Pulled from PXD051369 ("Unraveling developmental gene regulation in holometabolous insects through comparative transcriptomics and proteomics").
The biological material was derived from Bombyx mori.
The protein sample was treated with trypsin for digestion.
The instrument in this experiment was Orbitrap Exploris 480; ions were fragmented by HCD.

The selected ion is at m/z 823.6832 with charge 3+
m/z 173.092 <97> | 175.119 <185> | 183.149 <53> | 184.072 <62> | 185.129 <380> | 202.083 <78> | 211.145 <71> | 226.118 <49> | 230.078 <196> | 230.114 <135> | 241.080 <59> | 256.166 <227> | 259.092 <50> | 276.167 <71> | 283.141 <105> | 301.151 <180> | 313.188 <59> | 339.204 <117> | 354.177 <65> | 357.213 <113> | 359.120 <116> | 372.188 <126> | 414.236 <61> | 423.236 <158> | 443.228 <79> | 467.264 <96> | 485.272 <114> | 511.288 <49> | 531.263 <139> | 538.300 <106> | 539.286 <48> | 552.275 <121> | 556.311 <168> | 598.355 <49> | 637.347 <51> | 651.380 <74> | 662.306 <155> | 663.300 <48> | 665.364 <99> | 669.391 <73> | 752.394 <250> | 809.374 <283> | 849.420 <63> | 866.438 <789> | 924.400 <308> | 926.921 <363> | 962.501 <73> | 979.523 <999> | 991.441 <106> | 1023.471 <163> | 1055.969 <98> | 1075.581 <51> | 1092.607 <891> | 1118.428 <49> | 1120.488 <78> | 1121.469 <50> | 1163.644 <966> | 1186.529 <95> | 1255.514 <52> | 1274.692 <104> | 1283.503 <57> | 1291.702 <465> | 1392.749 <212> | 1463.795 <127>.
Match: NDEEEPLEASFYVDFMNNQR plus a sodium ion in place of a proton (+21.982 Da), site not determined
Match confidence: 0.90
Assignments:
  175.119 y1+
  202.083 a2+
  230.078 b2+
  359.120 b3+
  531.263 y4+
  662.306 y5+
  809.374 y6+
  924.400 y7+
  926.921 y15++
  991.441 y16++
  1023.471 y8+
  1055.969 y17++
  1118.428 b10-H2O+
  1120.488 y18++
  1186.529 y9+
  1255.514 a11+
  1283.503 b11+